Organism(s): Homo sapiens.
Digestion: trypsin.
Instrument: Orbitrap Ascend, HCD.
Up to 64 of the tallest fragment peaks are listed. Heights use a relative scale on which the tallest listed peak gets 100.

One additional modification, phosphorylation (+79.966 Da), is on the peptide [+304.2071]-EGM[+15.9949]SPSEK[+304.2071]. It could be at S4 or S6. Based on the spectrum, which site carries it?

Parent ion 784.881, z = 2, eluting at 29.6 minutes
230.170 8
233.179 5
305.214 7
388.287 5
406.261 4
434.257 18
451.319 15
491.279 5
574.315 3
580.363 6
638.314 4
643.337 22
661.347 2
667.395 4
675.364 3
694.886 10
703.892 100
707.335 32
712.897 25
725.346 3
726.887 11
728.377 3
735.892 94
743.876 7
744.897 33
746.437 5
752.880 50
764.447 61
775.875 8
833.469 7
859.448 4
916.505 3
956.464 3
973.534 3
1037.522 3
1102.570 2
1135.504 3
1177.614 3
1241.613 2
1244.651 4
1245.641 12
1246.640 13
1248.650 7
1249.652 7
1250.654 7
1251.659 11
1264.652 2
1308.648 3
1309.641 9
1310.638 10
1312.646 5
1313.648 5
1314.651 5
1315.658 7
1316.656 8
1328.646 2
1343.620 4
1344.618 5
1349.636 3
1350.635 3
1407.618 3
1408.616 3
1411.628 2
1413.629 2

The modification must be on S4, not on S6, to fit y3+ at 667.395 and y4+ at 764.447. Site assignment: S4 ([+304.2071]-EGM[+15.9949]S[+79.9663]PSEK[+304.2071]).

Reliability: 0.99
Ion assignments: precursor-H3PO4++ (735.89), y4+ (764.45), precursor-CH4SO++ (752.88), b4-H3PO4+ (707.34), b1+ (434.26), y1+ (451.32), precursor-H2O++ (775.88), intact tag (305.21), y5-H3PO4+ (833.47), y2+ (580.36), b2+ (491.28), y4-H2O+ (746.44), a1+ (406.26), y3+ (667.40), b3+ (638.31), y7-H3PO4+ (1037.52), b3-CH4SO+ (574.32), y7+ (1135.50)